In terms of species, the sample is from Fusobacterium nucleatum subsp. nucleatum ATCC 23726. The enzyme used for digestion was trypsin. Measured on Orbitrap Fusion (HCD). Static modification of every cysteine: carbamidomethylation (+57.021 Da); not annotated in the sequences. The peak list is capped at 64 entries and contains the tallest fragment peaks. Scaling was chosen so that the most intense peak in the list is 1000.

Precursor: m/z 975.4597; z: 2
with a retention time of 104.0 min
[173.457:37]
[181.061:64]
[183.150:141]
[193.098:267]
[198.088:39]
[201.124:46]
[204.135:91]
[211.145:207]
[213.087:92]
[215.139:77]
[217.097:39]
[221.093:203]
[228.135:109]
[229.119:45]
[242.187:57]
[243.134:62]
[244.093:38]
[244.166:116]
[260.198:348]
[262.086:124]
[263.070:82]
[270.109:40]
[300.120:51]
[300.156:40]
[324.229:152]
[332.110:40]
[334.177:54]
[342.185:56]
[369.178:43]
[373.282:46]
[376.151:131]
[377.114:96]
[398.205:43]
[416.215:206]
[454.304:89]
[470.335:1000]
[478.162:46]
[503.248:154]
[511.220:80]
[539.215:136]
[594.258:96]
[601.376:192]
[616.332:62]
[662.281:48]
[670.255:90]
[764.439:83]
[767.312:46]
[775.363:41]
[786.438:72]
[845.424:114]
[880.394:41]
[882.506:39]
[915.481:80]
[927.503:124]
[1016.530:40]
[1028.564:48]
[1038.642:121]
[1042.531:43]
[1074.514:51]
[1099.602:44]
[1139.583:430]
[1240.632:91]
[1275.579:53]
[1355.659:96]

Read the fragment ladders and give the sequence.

The neutral mass is 1948.905 Da for the 2+ precursor at m/z 975.4597.

y series (read from the C-terminus; start 19.018, water plus a proton):
y2 260.198: +241.180 = possibly K + L/I (order not shown)
y3 373.282: +113.084 = L/I
y4 470.335: +97.053 = P
y5 601.376: +131.041 = M
y6 764.439: +163.063 = Y
y7 927.503: +163.064 = Y
y8 1042.531: +115.028 = D
y9 1139.583: +97.052 = P
y10 1240.632: +101.049 = T
y11 1355.659: +115.027 = D
Spacing between the final y ion and MH+: 594.25 = unidentified residues

We read the b series from the N-terminus, starting from a proton (1.007):
b2 221.093: +220.086 = possibly G + Y (order not shown)
b3 334.177: +113.084 = L/I

Joining the ladders at b 334.177 and y 1355.659: 261.08 = possibly C(+57.02) + T, or M(+15.99) + N (order not shown)

These steps get as far as [220.086 Da]L[261.08 Da]DTPDYYMPL[241.180 Da], leaving the gaps open. L is written for L/I.

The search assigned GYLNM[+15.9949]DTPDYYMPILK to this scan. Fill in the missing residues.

GY weighs 220.085, for the gap of 220.086.
NM[+15.9949] weighs 261.078, for the gap of 261.08.
LK weighs 241.179, for the gap of 241.180.
Whole peptide: calculated 1948.895 Da, measured 1948.905.

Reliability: 0.99
Marked peaks: 183.150 -> PI-CO internal, 193.098 -> a2, 211.145 -> PI internal, 213.087 -> PD internal, 221.093 -> b2, 228.135 -> LN internal, 242.187 -> y2-H2O, 260.198 -> y2, 262.086 -> NM[+15.9949] internal, 263.070 -> M[+15.9949]D internal, 324.229 -> PIL internal, 334.177 -> b3, 342.185 -> MPI internal, 373.282 -> y3, 376.151 -> PDY internal, 377.114 -> NM[+15.9949]D internal, 470.335 -> y4, 478.162 -> NM[+15.9949]DT internal, 539.215 -> PDYY internal, 601.376 -> y5, 670.255 -> PDYYM internal, 764.439 -> y6, 767.312 -> PDYYMP internal, 927.503 -> y7, 1042.531 -> y8, 1139.583 -> y9, 1240.632 -> y10, 1355.659 -> y11